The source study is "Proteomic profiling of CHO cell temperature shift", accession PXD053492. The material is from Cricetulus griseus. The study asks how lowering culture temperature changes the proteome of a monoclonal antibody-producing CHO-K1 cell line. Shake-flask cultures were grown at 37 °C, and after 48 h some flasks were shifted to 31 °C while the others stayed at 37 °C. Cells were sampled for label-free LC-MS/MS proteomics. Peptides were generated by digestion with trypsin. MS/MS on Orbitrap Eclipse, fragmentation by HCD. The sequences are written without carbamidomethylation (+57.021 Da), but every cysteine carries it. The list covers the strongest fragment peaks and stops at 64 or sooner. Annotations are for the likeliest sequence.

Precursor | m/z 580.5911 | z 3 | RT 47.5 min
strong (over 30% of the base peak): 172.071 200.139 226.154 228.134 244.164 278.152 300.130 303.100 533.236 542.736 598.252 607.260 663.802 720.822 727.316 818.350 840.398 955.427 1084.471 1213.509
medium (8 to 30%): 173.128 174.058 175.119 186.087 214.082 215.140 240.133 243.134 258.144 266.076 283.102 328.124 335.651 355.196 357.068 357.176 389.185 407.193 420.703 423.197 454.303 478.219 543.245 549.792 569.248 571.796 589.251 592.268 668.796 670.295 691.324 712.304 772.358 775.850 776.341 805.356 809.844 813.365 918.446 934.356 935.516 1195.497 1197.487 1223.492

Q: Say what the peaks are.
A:
m/z 172.07: b2
m/z 186.09: GQ internal
m/z 200.14: NL-CO internal
m/z 215.14: LE-CO internal
m/z 226.15: y2-H2O
m/z 228.13: NL internal
m/z 243.13: LE internal
m/z 244.16: y2
m/z 283.10: b3-NH3
m/z 300.13: b3
m/z 335.65: y5 2+
m/z 355.20: y3-H2O
m/z 357.18: NLE internal
m/z 420.70: y7 2+
m/z 423.20: DLGH internal
m/z 478.22: y8 2+
m/z 533.24: y4
m/z 542.74: y9 2+
m/z 598.25: y10-H2O 2+
m/z 607.26: y10 2+
m/z 663.80: y11 2+
m/z 670.30: y5
m/z 712.30: y12-NH3 2+
m/z 720.82: y12 2+
m/z 727.32: y6
m/z 775.85: y13-H2O 2+
m/z 776.34: y13-NH3 2+
m/z 813.37: y14 2+
m/z 840.40: y7
m/z 955.43: y8
m/z 1084.47: y9
m/z 1195.50: y10-H2O
m/z 1213.51: y10

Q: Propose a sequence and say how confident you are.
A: {"NGQNLEEDLGHCEPK": 0.99}

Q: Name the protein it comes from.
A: GrpE protein homolog (I79_002045, G3GWC4), residues 90 to 104 (other genes whose proteins hold it: 1).

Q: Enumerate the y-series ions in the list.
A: y2, y4, y5, y6, y7, y8, y9, y10, y11, y12 and y14.

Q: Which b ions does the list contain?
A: b2 and b3.